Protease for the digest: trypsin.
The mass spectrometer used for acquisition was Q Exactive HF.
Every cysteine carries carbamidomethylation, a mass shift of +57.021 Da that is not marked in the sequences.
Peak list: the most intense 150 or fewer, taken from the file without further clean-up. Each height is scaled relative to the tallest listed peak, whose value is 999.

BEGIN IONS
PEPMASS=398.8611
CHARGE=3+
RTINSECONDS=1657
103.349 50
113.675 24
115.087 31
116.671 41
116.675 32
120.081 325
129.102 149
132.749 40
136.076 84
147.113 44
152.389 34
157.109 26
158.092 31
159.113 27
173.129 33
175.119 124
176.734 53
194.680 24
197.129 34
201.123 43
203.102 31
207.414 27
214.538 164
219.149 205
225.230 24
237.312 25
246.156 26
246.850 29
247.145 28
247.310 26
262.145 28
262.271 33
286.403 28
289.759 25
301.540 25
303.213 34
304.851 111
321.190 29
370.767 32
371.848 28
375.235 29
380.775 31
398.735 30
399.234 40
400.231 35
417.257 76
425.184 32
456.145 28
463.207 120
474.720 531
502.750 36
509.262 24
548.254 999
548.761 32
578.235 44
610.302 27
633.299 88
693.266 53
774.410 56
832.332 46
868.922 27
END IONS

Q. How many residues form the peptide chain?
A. Its length is 9 residues.

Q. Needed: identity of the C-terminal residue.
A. Residue: arginine (R).

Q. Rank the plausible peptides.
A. VFVRN[Deamidated]DQCR [99%]

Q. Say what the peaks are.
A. 120.081 Imm-F | 157.109 y1-H2O+ | 158.092 y1-NH3+ | 175.119 y1+ | 219.149 a2+ | 247.145 b2+ | 425.184 y6++ | 463.207 y3+ | 474.720 y7++ | 548.254 y8++ | 578.235 y4+ | 693.266 y5+ | 832.332 y6-NH3+

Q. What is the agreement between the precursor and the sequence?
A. Calculated m/z: 398.8610; error: +0.3 ppm.

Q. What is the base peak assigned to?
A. Peak at m/z 548.254, assigned y8++: the last 8 residues (FVRNDQCR), charge 2+.

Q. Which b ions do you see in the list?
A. b2.